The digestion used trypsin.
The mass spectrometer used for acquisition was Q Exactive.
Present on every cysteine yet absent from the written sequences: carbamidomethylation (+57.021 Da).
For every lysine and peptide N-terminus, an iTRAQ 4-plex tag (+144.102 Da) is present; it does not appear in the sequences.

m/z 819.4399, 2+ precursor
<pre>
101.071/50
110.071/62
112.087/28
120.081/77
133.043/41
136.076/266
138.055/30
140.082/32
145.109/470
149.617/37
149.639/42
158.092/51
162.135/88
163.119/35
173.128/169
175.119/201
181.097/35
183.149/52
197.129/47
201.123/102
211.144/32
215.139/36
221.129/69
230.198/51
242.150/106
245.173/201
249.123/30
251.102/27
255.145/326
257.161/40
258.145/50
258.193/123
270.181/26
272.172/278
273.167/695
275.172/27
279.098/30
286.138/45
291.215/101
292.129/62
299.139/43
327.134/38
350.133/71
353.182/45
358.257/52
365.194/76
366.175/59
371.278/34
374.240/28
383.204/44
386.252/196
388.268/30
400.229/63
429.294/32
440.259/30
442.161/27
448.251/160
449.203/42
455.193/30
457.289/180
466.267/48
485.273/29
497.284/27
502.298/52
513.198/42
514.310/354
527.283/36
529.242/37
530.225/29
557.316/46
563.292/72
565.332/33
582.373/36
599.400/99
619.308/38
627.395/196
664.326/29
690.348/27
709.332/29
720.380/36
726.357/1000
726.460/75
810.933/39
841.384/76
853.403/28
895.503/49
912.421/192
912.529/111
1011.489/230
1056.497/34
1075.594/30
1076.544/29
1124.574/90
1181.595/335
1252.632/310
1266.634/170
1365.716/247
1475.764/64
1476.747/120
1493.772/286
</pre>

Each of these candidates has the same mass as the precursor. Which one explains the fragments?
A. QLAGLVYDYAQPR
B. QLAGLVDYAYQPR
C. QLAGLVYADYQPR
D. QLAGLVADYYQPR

D = QLAGLVADYYQPR. Matches among the b and y ions: 15 for A, 17 for B, 17 for C and 20 for D.

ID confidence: 0.99
Fragment matches:
101.071,Q immonium
112.087,R-17 immonium
136.076,Y immonium
145.109,cleaved tag
158.092,y1-17
175.119,y1
242.150,int(LAG)
245.173,a1
251.102,int(DY-28)
255.145,y2-17
270.181,int(GLV)
272.172,y2
273.167,b1
279.098,int(DY)
286.138,int(VAD)
292.129,int(YQ)
299.139,int(YY-28)
327.134,int(YY)
350.133,int(ADY)
358.257,a2
383.204,y3-17
386.252,b2
400.229,y3
429.294,a3
440.259,b3-17
442.161,int(DYY)
449.203,int(VADY)
455.193,int(YYQ)
457.289,b3
497.284,b4-17
513.198,int(ADYY)
514.310,b4
563.292,y4
599.400,a5
627.395,b5
709.332,y5-17
726.357,y5
726.460,b6
810.933,precursor-17^2
841.384,y6
895.503,b8-17
912.421,y7
912.529,b8
1011.489,y8
1075.594,b9
1124.574,y9
1181.595,y10
1252.632,y11
1365.716,y12